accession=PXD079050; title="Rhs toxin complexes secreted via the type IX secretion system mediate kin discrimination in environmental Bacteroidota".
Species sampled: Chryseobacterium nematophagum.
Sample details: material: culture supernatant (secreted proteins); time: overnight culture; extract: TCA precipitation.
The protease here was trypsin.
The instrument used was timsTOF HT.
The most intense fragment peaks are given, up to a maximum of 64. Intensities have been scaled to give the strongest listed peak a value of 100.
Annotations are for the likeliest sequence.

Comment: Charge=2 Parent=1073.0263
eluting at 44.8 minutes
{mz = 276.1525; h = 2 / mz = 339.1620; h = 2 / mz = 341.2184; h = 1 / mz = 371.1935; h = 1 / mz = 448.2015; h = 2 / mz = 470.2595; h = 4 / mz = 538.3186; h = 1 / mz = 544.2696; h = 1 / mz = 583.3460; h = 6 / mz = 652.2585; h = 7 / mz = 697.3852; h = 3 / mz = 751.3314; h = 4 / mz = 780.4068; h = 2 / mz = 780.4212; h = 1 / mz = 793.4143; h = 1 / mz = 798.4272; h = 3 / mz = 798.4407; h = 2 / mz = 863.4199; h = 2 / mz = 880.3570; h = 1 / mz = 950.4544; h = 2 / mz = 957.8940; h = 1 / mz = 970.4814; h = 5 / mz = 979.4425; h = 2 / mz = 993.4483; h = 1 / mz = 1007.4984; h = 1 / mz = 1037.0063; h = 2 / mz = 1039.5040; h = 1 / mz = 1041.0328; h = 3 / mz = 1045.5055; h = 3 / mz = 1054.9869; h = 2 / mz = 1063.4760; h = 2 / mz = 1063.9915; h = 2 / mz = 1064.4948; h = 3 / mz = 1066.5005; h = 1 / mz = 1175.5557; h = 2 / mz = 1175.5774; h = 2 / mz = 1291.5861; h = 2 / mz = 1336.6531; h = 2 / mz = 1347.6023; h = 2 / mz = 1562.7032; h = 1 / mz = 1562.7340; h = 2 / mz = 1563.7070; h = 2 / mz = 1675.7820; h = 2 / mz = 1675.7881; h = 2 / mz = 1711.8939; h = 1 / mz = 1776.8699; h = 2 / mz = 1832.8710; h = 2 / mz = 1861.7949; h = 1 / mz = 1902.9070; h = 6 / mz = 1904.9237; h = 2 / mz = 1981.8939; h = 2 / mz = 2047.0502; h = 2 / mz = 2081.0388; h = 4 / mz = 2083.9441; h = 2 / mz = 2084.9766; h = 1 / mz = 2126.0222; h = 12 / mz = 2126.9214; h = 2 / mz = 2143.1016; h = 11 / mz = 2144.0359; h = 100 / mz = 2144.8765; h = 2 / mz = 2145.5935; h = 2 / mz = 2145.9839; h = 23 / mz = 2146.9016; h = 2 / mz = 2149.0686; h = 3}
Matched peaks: 276.15 -> y2, 341.22 -> AGVI internal, 371.19 -> b4, 448.20 -> y4, 470.26 -> b5, 583.35 -> b6, 652.26 -> y6, 697.39 -> b7, 751.33 -> y7, 780.42 -> b8-H2O, 798.44 -> b8, 970.48 -> b10, 979.44 -> y9, 1064.49 -> precursor-NH3(2+), 1175.56 -> y11, 1347.60 -> y13, 1562.70 -> y15, 1563.71 -> y15+i, 1675.78 -> y16, 1902.91 -> y19, 1981.89 -> b20-NH3
Assignment: IEAGVINTGDPVDIVGM[+15.9949]GDEK
Match probability: 99%
Modifications: oxidation on M17; Elemental formula: C90H149N23O35S; Theoretical neutral mass: 2144.0307 Da; Backbone bonds with an ion: 12 of 20; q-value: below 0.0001; Protein match: Elongation factor Tu (tuf, A0A3M7TJ53); Protein's organism: Chryseobacterium nematophagum; Residues the ladder does not order: I1-E2, A3-G4, G9-D10, P11-V12, D13-I14, G16-M17, G18-D19, E20-K21